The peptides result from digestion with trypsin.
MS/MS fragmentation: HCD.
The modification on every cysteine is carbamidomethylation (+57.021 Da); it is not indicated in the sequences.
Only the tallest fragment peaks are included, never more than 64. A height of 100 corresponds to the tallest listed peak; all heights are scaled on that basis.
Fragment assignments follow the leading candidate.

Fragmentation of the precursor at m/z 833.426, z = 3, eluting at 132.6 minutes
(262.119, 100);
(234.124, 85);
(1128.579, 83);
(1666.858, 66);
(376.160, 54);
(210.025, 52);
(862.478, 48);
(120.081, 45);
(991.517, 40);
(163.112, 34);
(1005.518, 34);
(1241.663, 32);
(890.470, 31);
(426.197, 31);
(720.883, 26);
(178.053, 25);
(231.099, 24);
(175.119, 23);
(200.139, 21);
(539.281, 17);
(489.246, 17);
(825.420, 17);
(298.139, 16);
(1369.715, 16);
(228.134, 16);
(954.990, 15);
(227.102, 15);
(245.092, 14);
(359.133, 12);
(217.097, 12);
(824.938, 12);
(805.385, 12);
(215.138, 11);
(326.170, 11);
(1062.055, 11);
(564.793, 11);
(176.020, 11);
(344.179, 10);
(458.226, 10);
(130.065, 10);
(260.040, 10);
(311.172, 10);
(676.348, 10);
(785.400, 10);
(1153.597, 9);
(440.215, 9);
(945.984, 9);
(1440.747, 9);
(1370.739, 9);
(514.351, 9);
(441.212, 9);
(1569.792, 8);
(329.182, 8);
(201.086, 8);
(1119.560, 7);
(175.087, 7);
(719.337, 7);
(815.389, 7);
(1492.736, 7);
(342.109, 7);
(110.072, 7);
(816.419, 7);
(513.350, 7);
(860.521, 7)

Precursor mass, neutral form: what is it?
A neutral mass of 2497.256 Da follows from (m/z − 1.00728) × 3.

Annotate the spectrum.
y1 +R 175.119, y7 862.478, y8 +E 991.517, y9 +H 1128.579, y9++ 564.793, y10 +I 1241.663, y11 +Q 1369.715, y12 +A 1440.747, y12++ 720.883, y13 +E 1569.792, y13++ 785.400, y14 +P 1666.858, y15++ +I 890.470, y16++ +E 954.990, y17++ +T 1005.518, y18++ +L 1062.055, b2 +NF 262.119, b3 +N 376.160, b4 +L 489.246, b6 +TE 719.337, y14-NH3++ 825.420, y16-H2O++ 945.984, b2-NH3 245.092, b3-NH3 359.133, b7-NH3 815.389, a2 234.124, NL-CO internal 200.139, EA internal 201.086, LT internal 215.138, PE internal 227.102, NL internal 228.134, TE internal 231.099, PEA internal 298.139, NLT-H2O internal 311.172, LTE-H2O internal 326.170, NLT internal 329.182, LTE internal 344.179, PEAQ internal 426.197, NLTE internal 458.226, PEAQI internal 539.281, H immonium 110.072, F immonium 120.081

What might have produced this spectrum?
{"NFNLTEIPEAQIHEGFQELLR": 0.99}

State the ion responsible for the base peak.
m/z 262.119 is identified as b2, representing the first 2 residues (NF), charge 1+.

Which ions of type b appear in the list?
b2, b3, b4 and b6.

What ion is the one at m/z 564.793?
The peak at m/z 564.793 is the ion y9++, which here means the last 9 residues (HEGFQELLR), charge 2+.